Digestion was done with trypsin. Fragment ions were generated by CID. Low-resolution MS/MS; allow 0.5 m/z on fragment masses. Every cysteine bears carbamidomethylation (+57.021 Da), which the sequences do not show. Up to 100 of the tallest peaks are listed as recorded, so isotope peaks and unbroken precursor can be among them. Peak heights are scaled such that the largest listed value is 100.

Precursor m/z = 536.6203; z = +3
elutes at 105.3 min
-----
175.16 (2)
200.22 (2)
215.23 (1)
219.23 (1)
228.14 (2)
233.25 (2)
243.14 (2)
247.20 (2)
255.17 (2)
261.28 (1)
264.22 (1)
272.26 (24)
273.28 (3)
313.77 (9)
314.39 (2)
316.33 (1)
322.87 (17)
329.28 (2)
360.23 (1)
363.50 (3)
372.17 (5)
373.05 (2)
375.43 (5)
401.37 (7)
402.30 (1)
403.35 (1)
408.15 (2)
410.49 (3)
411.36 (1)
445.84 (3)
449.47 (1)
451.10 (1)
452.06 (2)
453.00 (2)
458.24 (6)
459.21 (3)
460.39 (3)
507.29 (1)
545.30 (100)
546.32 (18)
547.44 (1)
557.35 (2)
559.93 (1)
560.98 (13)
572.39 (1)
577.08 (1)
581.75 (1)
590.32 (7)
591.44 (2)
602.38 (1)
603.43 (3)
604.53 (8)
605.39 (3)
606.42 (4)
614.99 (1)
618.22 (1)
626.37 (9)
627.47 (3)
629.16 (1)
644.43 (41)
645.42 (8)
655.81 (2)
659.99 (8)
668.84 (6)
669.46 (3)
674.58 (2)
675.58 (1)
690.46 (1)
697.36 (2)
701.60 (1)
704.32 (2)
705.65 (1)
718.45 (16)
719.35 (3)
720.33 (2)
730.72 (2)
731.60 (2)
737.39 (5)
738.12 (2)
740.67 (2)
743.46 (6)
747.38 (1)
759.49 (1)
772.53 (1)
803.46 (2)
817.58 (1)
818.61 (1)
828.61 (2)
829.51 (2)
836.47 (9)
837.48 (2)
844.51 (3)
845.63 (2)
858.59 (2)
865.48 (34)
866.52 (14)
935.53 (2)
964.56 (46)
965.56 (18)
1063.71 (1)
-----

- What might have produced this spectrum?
  KAEEFLFVVGSEPR 99%

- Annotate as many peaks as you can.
  255.17 y2-NH3, 272.26 y2, 322.87 y6^2, 329.28 b3, 372.17 y7^2, 401.37 y3, 402.30 y3 M+1, 445.84 y8^2, 458.24 b4, 545.30 y5, 546.32 y5 M+1, 560.98 b10^2, 604.53 b11^2, 626.37 y6-H2O, 627.47 y6-H2O M+1, 644.43 y6, 645.42 y6 M+1, 659.99 b12-H2O^2, 668.84 b12^2, 718.45 b6, 719.35 b6 M+1, 743.46 y7, 865.48 b7, 866.52 b7 M+1, 964.56 b8, 965.56 b8 M+1

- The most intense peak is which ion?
  What appears at m/z 545.30 is y5, namely the last 5 residues (GSEPR), charge 1+.

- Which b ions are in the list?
  b3, b4, b6, b7, b8, b10, b11 and b12.

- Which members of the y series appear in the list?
  y2, y3, y5, y6, y7 and y8.

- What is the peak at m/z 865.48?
  m/z 865.48, ion b7, the first 7 residues (KAEEFLF), charge 1+.